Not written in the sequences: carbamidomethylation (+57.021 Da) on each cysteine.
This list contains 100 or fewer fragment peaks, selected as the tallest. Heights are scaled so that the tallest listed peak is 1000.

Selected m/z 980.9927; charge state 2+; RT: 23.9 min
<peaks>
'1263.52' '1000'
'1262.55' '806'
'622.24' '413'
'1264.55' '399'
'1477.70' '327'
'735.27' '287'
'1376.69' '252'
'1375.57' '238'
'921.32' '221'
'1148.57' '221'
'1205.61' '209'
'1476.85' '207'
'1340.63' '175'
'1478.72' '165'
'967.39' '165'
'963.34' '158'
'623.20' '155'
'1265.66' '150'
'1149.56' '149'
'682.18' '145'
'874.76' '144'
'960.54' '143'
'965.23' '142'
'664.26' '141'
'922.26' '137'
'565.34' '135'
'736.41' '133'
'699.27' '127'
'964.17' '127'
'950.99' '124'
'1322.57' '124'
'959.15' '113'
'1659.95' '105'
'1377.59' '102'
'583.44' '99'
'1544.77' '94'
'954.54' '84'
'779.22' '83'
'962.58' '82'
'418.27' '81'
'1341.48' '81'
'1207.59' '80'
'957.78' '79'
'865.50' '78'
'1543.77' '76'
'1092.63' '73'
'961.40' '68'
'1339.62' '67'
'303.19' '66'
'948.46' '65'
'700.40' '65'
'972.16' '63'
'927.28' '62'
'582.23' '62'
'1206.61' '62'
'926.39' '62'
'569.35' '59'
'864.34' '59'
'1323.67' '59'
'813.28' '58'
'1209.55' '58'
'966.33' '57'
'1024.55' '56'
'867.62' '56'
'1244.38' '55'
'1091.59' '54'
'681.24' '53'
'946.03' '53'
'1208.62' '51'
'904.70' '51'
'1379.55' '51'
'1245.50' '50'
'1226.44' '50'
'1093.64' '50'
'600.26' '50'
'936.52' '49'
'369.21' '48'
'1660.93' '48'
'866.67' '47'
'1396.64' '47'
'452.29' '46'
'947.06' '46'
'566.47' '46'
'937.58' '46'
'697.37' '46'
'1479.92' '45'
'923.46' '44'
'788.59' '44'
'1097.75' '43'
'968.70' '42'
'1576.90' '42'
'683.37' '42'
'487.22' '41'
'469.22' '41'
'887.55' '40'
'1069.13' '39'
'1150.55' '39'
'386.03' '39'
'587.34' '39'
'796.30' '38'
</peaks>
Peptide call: VNGDVTIGGGLGGEIGFDAGR (very high, 99%)
Calculated mass: 1959.9650 Da; Matched intensity: 47%; Protein's organism: Vibrio cholerae; Observed mass: 1959.971 Da
Ion assignments:
303.19: y3
418.27: y4
565.34: y5
622.24: y6
735.27: y7
864.34: y8
921.32: y9
1091.59: y11
1148.57: y12
1205.61: y13
1262.55: y14
1375.57: y15
1476.85: y16
788.59: y17++
874.76: y19++
386.03: b4
699.27: b7
813.28: b9
1226.44: b14
1339.62: b15
1396.64: b16
1543.77: b17
369.21: b4-NH3
569.35: b6-NH3
681.24: b7-H2O
682.18: b7-NH3
796.30: b9-NH3
1209.55: b14-NH3
1322.57: b15-NH3
1379.55: b16-NH3
566.47: y5 M+1
623.20: y6 M+1
683.37: b7-NH3 M+1
700.40: b7 M+1
736.41: y7 M+1
922.26: y9 M+1
1149.56: y12 M+1
1206.61: y13 M+1
1323.67: b15-NH3 M+1
1376.69: y15 M+1

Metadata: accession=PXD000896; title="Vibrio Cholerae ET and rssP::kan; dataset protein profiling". The sample is from Vibrio cholerae. Conditions of this sample: strain: N16961 (El Tor O1); material: culture supernatant; genotype: rssP::kan (rhombosortase VC1981 insertion mutant); medium: LB broth; fraction: gel segment 10. Protein cleavage by trypsin. Instrument of acquisition: LTQ Orbitrap Velos. Fragments were measured at unit resolution, so match them within 0.5 m/z.